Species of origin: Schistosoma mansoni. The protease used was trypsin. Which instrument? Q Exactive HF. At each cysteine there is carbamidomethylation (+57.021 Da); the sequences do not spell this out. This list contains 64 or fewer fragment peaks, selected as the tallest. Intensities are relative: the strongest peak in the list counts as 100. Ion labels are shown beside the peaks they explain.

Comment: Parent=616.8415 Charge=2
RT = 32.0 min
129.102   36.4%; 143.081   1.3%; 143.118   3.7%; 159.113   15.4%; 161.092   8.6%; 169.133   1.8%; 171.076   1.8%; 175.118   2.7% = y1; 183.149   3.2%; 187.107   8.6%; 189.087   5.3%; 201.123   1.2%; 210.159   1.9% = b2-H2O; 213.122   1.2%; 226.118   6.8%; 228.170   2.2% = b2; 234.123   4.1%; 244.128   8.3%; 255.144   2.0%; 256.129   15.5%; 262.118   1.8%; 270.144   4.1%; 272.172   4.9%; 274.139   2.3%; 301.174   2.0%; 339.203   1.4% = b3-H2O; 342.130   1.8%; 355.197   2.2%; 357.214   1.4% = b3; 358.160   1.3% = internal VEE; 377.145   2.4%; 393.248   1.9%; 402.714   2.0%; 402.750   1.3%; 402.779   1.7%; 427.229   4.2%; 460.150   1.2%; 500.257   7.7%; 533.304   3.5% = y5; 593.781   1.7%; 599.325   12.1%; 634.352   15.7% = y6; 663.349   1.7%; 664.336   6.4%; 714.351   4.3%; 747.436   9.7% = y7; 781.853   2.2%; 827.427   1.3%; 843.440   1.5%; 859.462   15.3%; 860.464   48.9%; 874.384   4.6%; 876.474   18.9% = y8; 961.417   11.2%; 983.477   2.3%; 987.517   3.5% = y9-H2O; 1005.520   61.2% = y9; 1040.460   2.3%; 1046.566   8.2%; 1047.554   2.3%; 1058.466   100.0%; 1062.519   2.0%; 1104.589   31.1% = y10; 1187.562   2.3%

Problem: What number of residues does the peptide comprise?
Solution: Number of residues: 11.

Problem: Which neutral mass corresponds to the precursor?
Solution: The calculation (m/z − 1.00728) × 2 returns 1231.668 Da.

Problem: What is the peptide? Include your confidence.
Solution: KVEEITSGLTR
P(correct): 90%

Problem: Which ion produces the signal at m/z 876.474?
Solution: It is y8 at m/z 876.474: the last 8 residues (EITSGLTR), charge 1+.

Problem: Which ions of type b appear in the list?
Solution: b2 and b3.